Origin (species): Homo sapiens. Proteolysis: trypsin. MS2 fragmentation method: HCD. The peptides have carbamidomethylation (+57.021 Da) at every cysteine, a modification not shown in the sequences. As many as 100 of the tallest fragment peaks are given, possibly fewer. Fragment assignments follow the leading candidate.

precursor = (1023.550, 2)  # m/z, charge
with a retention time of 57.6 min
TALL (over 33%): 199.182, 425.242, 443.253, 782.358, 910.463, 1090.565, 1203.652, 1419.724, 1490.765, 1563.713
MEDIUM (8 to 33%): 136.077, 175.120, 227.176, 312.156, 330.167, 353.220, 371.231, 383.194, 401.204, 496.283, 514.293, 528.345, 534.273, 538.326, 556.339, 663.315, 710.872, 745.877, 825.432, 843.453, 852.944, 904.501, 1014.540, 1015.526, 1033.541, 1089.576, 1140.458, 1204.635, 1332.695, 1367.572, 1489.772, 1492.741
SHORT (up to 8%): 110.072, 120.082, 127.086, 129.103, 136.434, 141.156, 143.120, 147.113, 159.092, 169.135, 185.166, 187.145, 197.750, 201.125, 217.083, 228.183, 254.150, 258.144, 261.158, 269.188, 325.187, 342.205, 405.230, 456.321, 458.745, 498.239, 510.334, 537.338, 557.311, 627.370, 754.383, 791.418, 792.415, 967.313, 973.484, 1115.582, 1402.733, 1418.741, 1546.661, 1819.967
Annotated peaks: 175.120 = y_1, 405.230 = y_3, 534.273 = y_4, 663.315 = y_5, 791.418 = y_6, 904.501 = y_7, 1033.541 = y_8, 1090.565 = y_9, 1203.652 = y_10, 1332.695 = y_11, 1419.724 = y_12, 1490.765 = y_13, 745.877 = y_13^2+, 852.944 = y_15^2+, 910.463 = y_16^2+, 227.176 = b_2, 342.205 = b_3, 443.253 = b_4, 556.339 = b_5, 627.370 = b_6, 843.453 = b_8, 1015.526 = y_8-18, 425.242 = b_4-18, 538.326 = b_5-18, 825.432 = b_8-18, 199.182 = a_2, 528.345 = a_5, 1014.540 = prec-18^2+, 217.083 = int. DT, 312.156 = int. IDT-18, 330.167 = int. IDT, 353.220 = int. ELK-18, 371.231 = int. ELK, 401.204 = int. DTIA, 792.415 = y_6 13C
Leading candidate: LIDTIASEIGELKQ[Deamidated]EMVR
Conf.: 99%
Not ruled out: none close
Intensity explained: 69%
Backbone bonds with an ion: 15 of 17
From protein: Ras and Rab interactor 2 (RIN2, Q8WYP3)
Neutral mass: 2045.085 Da
Order taken from the database: M16-V17